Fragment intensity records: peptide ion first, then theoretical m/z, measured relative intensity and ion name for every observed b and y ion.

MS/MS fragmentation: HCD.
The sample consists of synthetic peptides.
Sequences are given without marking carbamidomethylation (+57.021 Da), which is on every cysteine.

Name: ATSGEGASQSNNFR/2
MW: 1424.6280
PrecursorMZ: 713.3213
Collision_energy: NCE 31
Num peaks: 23
173.09 16 b2
175.12 13 y1
317.15 6 b4
322.19 13 y2
426.70 3 y7++
436.23 9 y3
446.19 9 b5
503.21 6 b6
550.27 17 y4
555.25 3 y10++
574.25 6 b7
583.76 7 y11++
627.28 13 y12++
637.31 51 y5
661.28 4 b8
677.80 5 y13++
765.36 34 y6
852.40 95 y7
923.43 29 y8
980.45 100 y9
1109.50 16 y10
1166.52 24 y11
1253.55 25 y12

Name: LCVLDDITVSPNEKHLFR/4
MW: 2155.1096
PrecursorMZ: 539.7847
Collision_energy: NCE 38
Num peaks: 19
175.12 63 y1
274.12 56 b2
286.67 6 y4++
322.19 10 y2
373.19 41 b3
435.27 12 y3
472.26 12 y7++
486.27 7 b4
520.79 96 y8++
564.30 100 y9++
572.33 39 y4
613.84 11 y10++
664.36 24 y11++
700.43 21 y5
716.33 21 b6
829.47 15 y6
943.51 17 y7
1040.56 25 y8
1127.60 20 y9

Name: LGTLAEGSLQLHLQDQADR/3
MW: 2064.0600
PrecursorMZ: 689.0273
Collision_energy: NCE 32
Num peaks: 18
171.11 22 b2
175.12 40 y1
272.16 33 b3
489.24 26 y4
491.74 7 y8++
548.28 7 y9++
668.85 12 y11++
712.37 9 y12++
732.33 30 y6
740.88 64 y13++
805.40 42 y14++
840.92 100 y15++
845.41 44 y7
897.46 24 y16++
976.50 14 y18++
982.47 62 y8
1095.55 31 y9
1223.61 10 y10

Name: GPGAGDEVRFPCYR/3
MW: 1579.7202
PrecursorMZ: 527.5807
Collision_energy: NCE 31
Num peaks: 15
155.08 9 b2
175.12 2 y1
212.10 6 b3
283.14 3 b4
338.18 1 y2
449.72 1 y6++
499.26 10 y7++
563.78 11 y8++
595.27 3 y4
621.29 3 y9++
649.80 34 y10++
685.32 18 y11++
713.83 100 y12++
742.33 2 y5
762.36 1 y13++

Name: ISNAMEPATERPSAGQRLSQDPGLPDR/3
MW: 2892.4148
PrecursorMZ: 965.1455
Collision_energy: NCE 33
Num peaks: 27
175.12 20 y1
201.12 1 b2
315.17 3 b3
386.20 5 b4
387.20 4 y3
500.28 1 y4
517.24 1 b5
557.30 1 y5
646.29 1 b6
654.36 100 y6
769.38 1 y7
798.91 2 y15++
847.43 2 y16++
897.44 1 y8
898.94 1 b17++
955.48 1 b18++
984.47 1 y9
1040.53 4 y19++
1063.03 1 b20++
1097.56 1 y10
1120.54 67 b21++
1124.58 1 y21++
1197.58 1 b23++
1200.57 1 b11
1254.12 1 b24++
1254.62 2 y23++
1360.16 3 b26++

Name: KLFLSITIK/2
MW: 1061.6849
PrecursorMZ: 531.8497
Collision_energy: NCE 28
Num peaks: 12
147.11 46 y1
242.19 21 b2
260.20 13 y2
361.24 13 y3
389.25 7 b3
502.34 6 b4
561.36 13 y5
674.44 20 y6
803.50 7 b7
821.51 100 y7
916.59 8 b8
934.60 64 y8

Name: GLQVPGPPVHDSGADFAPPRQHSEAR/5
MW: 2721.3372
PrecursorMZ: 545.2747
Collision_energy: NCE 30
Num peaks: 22
171.11 50 b2
175.12 58 y1
246.16 38 y2
299.17 82 b3
359.86 7 y9+++
398.24 9 b4
490.75 19 y8++
539.28 100 y9++
574.80 33 y10++
626.63 10 y17+++
648.33 50 y11++
705.85 30 y12++
724.35 84 y20+++
743.36 30 y21+++
769.88 23 y14++
775.71 9 y22+++
813.39 48 y15++
823.40 9 b17++
870.91 44 y16++
871.93 23 b18++
939.44 29 y17++
1037.50 26 y19++

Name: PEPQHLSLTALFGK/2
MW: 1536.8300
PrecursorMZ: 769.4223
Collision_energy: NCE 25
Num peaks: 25
147.11 4 y1
204.13 4 y2
227.10 9 b2
351.20 6 y3
452.21 2 b4
464.29 1 y4
535.32 1 y5
537.78 2 b10++
543.82 5 y10++
594.32 2 b11++
636.37 2 y6
656.37 100 y12++
667.86 1 b12++
696.37 2 b13++
702.36 5 b6
720.90 4 y13++
789.39 1 b7
836.49 7 y8
902.47 2 b8
949.57 4 y9
1074.56 2 b10
1086.63 7 y10
1187.64 3 b11
1311.74 6 y12
1334.71 1 b12

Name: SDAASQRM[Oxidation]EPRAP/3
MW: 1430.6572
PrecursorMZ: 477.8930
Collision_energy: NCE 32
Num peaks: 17
116.07 4 y1
187.11 2 y2
203.07 54 b2
220.63 1 y4++
274.10 20 b3
343.21 1 y3
345.14 2 b4
436.72 3 y7++
440.26 39 y4
500.75 7 y8++
544.27 56 y9++
569.30 3 y5
579.79 60 y10++
615.31 100 y11++
672.82 22 y12++
716.33 2 b7
716.34 2 y6

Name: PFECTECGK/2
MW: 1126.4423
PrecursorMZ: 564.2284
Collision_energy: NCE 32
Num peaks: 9
147.11 57 y1
204.13 21 y2
245.13 28 b2
364.16 34 y3
374.17 16 b3
594.26 31 y5
754.29 56 y6
883.33 100 y7
1030.40 71 y8

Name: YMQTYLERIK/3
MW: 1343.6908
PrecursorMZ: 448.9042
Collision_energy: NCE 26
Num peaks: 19
147.11 6 y1
208.65 1 y3++
260.20 2 y2
273.17 1 y4++
295.11 10 b2
329.72 5 y5++
411.25 7 y6++
416.30 8 y3
423.17 3 b3
461.77 21 y7++
524.22 4 b4
525.80 68 y8++
545.34 26 y4
591.32 100 y9++
658.42 28 y5
687.28 1 b5
821.49 24 y6
922.54 24 y7
1050.59 2 y8

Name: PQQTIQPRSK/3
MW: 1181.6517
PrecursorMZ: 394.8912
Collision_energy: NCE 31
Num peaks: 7
147.11 26 y1
226.12 30 b2
354.18 23 b3
455.22 20 b4
487.30 100 y4
615.36 32 y5
728.44 18 y6

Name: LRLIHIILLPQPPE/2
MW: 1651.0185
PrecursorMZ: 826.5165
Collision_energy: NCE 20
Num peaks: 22
245.11 3 y2
270.19 1 b2
342.17 100 y3
470.22 1 y4
486.84 2 b8++
496.36 2 b4
543.38 3 b9++
567.28 31 y5
591.91 1 b10++
633.42 2 b5
655.94 13 b11++
680.36 10 y6
704.46 11 b12++
746.50 7 b6
752.99 2 b13++
793.45 3 y7
859.59 7 b7
906.53 4 y8
972.67 11 b8
1085.76 39 b9
1156.67 2 y10
1310.87 58 b11